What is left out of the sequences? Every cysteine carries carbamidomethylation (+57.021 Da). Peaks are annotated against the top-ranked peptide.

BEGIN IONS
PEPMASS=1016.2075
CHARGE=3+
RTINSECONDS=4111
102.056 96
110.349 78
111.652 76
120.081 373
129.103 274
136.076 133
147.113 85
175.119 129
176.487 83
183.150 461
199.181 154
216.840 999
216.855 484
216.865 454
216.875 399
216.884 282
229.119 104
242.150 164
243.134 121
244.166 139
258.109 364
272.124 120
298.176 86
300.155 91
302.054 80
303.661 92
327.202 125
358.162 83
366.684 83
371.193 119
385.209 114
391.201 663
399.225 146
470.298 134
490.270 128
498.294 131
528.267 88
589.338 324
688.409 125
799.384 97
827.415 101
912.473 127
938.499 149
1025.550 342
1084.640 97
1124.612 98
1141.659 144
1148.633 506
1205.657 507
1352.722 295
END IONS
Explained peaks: 147.113 is y1, 244.166 is y2, 391.201 is y3, 490.270 is y4, 589.338 is y5, 688.409 is y6, 938.499 is y8, 1148.633 is y10, 1205.657 is y11, 1352.722 is y12, 399.225 is b4, 498.294 is b5, 912.473 is b9, 1025.550 is b10, 1124.612 is b11, 129.103 is y1-H2O, 327.202 is y3-CH4SO, 1084.640 is y10-CH4SO, 1141.659 is y11-CH4SO, 199.181 is a2, 470.298 is a5, 229.119 is ID internal, 242.150 is LQ internal, 258.109 is QE internal, 272.124 is DGV internal, 298.176 is PIS internal, 300.155 is VEA internal, 371.193 is LQE internal, 385.209 is IDGV internal, 102.056 is E immonium, 120.081 is F immonium, 136.076 is Y immonium
What it could be:
- LIDGVVEADLVEALQEFGPISYVVVM(ox)PK (98%)
Elemental formula: C140H224N30O43S
Calculated mass: 3045.5984 Da
Precursor error: +0.7 ppm
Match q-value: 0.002
Protein: Heterogeneous nuclear ribonucleoprotein L (HNRNPL, P14866)
Protein's organism: Homo sapiens
Measured neutral mass: 3045.601 Da
Peptide ends: one end was not made by the enzyme
Residues whose order the peaks leave open: L1-G4, V6-D9, E12-E16, P19-I20, S21-Y22

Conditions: Sample conditions: material: SDS-PAGE gel band of immunoprecipitate; treatment: immunoprecipitation with monoclonal antibody; extract: antibody pull-down, in-gel digest. The protein sample was treated with trypsin for digestion. The fragmentation method was HCD.